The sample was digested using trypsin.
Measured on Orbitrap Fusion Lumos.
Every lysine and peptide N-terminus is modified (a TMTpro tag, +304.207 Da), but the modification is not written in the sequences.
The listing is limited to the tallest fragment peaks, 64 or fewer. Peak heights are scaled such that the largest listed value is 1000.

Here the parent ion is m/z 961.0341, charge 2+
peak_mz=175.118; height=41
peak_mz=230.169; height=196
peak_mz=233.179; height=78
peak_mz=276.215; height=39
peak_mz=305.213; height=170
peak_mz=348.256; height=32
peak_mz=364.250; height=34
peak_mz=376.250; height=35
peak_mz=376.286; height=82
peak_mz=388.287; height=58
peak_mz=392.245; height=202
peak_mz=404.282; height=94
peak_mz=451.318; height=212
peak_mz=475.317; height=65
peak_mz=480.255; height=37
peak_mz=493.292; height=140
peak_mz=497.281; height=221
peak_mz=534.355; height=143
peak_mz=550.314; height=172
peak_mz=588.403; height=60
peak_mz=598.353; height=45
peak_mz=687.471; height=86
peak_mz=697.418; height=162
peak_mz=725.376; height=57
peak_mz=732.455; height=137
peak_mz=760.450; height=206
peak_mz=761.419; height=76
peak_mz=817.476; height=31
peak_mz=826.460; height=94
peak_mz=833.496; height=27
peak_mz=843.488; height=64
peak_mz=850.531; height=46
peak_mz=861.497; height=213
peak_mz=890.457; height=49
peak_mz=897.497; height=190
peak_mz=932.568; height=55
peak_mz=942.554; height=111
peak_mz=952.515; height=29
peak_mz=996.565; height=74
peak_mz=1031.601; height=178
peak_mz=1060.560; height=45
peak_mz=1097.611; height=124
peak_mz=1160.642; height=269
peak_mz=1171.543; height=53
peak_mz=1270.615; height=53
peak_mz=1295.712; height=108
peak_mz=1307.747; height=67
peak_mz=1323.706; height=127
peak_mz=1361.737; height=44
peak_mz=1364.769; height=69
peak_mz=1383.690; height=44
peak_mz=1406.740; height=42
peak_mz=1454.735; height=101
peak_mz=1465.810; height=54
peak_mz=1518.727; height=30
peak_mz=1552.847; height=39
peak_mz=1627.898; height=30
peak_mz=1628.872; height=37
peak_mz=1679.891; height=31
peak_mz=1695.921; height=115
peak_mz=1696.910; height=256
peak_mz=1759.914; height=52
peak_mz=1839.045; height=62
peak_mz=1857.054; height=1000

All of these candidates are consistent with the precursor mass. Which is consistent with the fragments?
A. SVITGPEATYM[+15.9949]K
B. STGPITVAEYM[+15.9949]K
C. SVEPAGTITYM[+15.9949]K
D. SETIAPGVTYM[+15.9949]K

B; STGPITVAEYM[+15.9949]K. A count of matched b and y ions gives 6 for A, 13 for B, 6 for C and 6 for D.

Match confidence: confident, 99%
Explained peaks:
305.213 cleaved tag
364.250 a1
392.245 b1
451.318 y1
493.292 b2
534.355 y2-CH4SO
550.314 b3
598.353 y2
697.418 y3-CH4SO
732.455 a5
760.450 b5
761.419 y3
826.460 y4-CH4SO
843.488 b6-H2O
861.497 b6
890.457 y4
897.497 y5-CH4SO
942.554 b7-H2O
952.515 parent-NH3++
996.565 y6-CH4SO
1031.601 b8
1060.560 y6
1097.611 y7-CH4SO
1160.642 b9
1295.712 a10
1307.747 y9-CH4SO
1323.706 b10
1364.769 y10-CH4SO
1406.740 b11-CH4SO
1465.810 y11-CH4SO